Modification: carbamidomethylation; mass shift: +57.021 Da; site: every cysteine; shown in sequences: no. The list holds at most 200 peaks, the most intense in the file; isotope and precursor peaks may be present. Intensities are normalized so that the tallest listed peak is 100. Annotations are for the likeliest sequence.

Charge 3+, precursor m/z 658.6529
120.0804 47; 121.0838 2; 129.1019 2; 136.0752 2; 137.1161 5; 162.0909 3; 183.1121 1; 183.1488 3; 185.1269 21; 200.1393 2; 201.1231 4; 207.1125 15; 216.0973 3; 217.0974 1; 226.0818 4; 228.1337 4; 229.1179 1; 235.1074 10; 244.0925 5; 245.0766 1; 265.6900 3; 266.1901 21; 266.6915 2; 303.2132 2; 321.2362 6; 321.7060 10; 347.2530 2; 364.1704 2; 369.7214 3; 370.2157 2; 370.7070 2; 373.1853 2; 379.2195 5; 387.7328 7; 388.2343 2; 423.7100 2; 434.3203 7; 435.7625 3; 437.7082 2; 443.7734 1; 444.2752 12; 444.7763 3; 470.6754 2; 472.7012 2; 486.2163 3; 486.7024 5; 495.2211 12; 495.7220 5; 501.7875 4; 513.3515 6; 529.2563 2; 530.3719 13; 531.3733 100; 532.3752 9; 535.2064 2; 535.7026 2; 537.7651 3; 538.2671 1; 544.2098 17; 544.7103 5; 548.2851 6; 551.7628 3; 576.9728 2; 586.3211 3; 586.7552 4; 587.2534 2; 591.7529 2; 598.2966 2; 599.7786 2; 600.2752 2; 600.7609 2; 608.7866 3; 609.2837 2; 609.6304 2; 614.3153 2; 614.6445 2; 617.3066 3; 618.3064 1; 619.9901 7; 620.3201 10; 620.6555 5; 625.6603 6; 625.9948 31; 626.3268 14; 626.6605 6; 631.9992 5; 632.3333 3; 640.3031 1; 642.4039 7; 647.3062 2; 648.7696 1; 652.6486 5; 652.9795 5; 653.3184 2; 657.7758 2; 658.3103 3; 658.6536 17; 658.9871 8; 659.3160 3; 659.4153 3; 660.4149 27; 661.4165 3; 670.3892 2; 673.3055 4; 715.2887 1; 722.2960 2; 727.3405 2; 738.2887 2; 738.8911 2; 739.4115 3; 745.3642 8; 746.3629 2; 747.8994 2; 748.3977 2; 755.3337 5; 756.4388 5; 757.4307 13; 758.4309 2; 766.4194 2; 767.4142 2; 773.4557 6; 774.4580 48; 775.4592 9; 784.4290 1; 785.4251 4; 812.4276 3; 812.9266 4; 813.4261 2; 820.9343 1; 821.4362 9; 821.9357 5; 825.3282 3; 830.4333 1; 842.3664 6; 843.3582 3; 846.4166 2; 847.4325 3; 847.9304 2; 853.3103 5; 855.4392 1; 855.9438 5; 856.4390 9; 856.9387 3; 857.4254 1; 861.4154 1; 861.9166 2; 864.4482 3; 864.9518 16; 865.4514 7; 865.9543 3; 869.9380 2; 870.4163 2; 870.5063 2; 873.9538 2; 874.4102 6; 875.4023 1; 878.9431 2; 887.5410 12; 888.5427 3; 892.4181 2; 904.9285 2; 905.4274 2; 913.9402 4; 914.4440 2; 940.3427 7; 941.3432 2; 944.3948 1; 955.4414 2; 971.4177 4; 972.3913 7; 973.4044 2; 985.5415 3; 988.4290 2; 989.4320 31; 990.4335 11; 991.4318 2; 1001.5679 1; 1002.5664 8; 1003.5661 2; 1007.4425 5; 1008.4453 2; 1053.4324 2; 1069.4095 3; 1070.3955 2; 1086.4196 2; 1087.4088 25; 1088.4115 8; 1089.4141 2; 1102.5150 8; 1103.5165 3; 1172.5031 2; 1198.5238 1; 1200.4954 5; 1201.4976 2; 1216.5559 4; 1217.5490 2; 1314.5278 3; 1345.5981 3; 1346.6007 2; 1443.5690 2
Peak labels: y1 = 185.1269 | y2 = 321.2362 | y3 = 434.3203 | y4 = 531.3733 | y4++ = 266.1901 | y5 = 660.4149 | y6 = 774.4580 | y6++ = 387.7328 | y7 = 887.5410 | y7++ = 444.2752 | y8 = 1002.5664 | y8++ = 501.7875 | y14++ = 913.9402 | y14+++ = 609.6304 | b2 = 235.1074 | b4 = 548.2851 | b5 = 715.2887 | b7 = 972.3913 | b8 = 1087.4088 | b8++ = 544.2098 | b9 = 1200.4954 | b10 = 1314.5278 | b11 = 1443.5690 | b11++ = 722.2960 | y5-H2O = 642.4039 | y5-H2O++ = 321.7060 | y6-NH3 = 757.4307 | y6-NH3++ = 379.2195 | y7-NH3++ = 435.7625 | y8-NH3 = 985.5415 | y12-H3PO4++ = 747.8994 | y13-H3PO4++ = 821.4362 | y13-H2O++ = 861.4154 | y13-NH3++ = 861.9166 | y14-H3PO4++ = 864.9518 | y14-NH3++ = 905.4274 | b2-H2O = 217.0974 | b5-H3PO4 = 617.3066 | b6-H3PO4 = 745.3642 | b6-H2O = 825.3282 | b6-H3PO4++ = 373.1853 | b7-H3PO4 = 874.4102 | b7-H3PO4++ = 437.7082 | b8-H3PO4 = 989.4320 | b8-H2O = 1069.4095 | b8-H3PO4++ = 495.2211 | b8-H2O++ = 535.2064 | b9-H3PO4 = 1102.5150 | b9-H3PO4++ = 551.7628 | b10-H3PO4 = 1216.5559 | b10-H3PO4++ = 608.7866 | b10-H2O++ = 648.7696 | b11-H3PO4 = 1345.5981 | b11-H3PO4++ = 673.3055 | a2 = 207.1125 | a7 = 944.3948 | a9 = 1172.5031 | precursor-H3PO4+++ = 625.9948 | precursor-H2O+++ = 652.6486 | precursor+++ = 658.6536 | LN-CO internal = 200.1393 | DL-CO internal = 201.1231 | NE-CO internal = 216.0973 | NE-H2O internal = 226.0818 | LN internal = 228.1337 | DL internal = 229.1179 | NE internal = 244.0925 | ED internal = 245.0766 | PIK[+8.0142] internal = 347.2530 | QEDL internal = 486.2163 | immonium F = 120.0804 | immonium F isotope = 121.0838 | y4++ isotope = 266.6915 | y6++ isotope = 388.2343 | y7++ isotope = 444.7763 | b8-H3PO4++ isotope = 495.7220 | y4 isotope = 532.3752 | b8-H2O++ isotope = 535.7026 | b8++ isotope = 544.7103 | b10-H3PO4++ isotope = 609.2837 | b5-H3PO4 isotope = 618.3064 | precursor-H3PO4+++ isotope = 626.3268 | precursor-H3PO4+++ 2nd isotope = 626.6605 | precursor-H2O+++ isotope = 652.9795 | precursor-H2O+++ 2nd isotope = 653.3184 | precursor+++ isotope = 658.9871 | precursor+++ 2nd isotope = 659.3160 | y5 isotope = 661.4165 | b6-H3PO4 isotope = 746.3629 | y12-H3PO4++ isotope = 748.3977 | y6-NH3 isotope = 758.4309 | y6 isotope = 775.4592 | y13-H3PO4++ isotope = 821.9357 | y14-H3PO4++ isotope = 865.4514 | y14-H3PO4++ 2nd isotope = 865.9543 | b7-H3PO4 isotope = 875.4023 | y7 isotope = 888.5427 | y14++ isotope = 914.4440 | b7 isotope = 973.4044 | b8-H3PO4 isotope = 990.4335 | b8-H3PO4 2nd isotope = 991.4318 | y8 isotope = 1003.5661 | b8-H2O isotope = 1070.3955 | b8 isotope = 1088.4115 | b8 2nd isotope = 1089.4141 | b9-H3PO4 isotope = 1103.5165 | b9 isotope = 1201.4976 | b10-H3PO4 isotope = 1217.5490 | b11-H3PO4 isotope = 1346.6007
First choice: FSFR[+10.0083]S[+79.9663]QEDLNEPIK[+8.0142]R[+10.0083] 99%
Modified residues: a heavy SILAC label on R4, phosphorylation on S5, a heavy SILAC label on K14 and a heavy SILAC label on R15; Calculated mass: 1972.9402 Da; Error: -1.7 ppm; Intensity explained: 75%; Bonds covered: 12 of 14; Protein match: CLIP-associating protein 1 (CLASP1, Q7Z460); Residues: 1192-1206; Taxon: Homo sapiens; Observed mass: 1972.937 Da

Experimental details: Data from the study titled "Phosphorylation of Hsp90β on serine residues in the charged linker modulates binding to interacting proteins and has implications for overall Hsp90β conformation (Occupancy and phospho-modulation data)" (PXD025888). Source organism: Homo sapiens. What were the spectra measured on? Orbitrap Fusion.